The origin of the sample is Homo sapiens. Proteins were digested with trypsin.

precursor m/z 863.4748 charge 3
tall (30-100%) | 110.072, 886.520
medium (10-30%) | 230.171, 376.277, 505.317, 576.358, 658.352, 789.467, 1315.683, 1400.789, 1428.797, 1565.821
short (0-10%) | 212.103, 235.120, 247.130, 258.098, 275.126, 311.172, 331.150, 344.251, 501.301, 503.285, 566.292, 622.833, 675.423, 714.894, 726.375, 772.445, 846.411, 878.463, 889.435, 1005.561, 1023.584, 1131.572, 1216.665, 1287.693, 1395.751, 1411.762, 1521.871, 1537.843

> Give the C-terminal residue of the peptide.
That is lysine (K).

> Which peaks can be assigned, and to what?
m/z 376.277: y1 +K(+229.16)
m/z 505.317: y2 +E
m/z 576.358: y3 +A
m/z 675.423: y4 +V
m/z 789.467: y5 +N
m/z 886.520: y6 +P
m/z 1023.584: y7 +H
m/z 501.301: b2 +(+229.16)-RD
m/z 1131.572: b8
m/z 566.292: b8^2
m/z 622.833: b9^2 +I
m/z 1315.683: b10 +A
m/z 658.352: b10^2
m/z 1428.797: b11 +I
m/z 714.894: b11^2
m/z 1565.821: b12 +H
m/z 772.445: y5-NH3
m/z 1005.561: y7-H2O
m/z 503.285: y7-H2O^2
m/z 726.375: b4-NH3
m/z 889.435: b5-NH3
m/z 1411.762: b11-NH3
m/z 1400.789: a11
m/z 1537.843: a12
m/z 212.103: internal PN
m/z 235.120: internal HP
m/z 247.130: internal HH-CO
m/z 275.126: internal HH
m/z 311.172: internal PNV
m/z 110.072: imm H
m/z 230.171: cleaved tag

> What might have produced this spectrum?
(+229.16)-RDQNYPGAIAIHHPNVAEK(+229.16)
Confidence: 0.99
Alternatives: n/a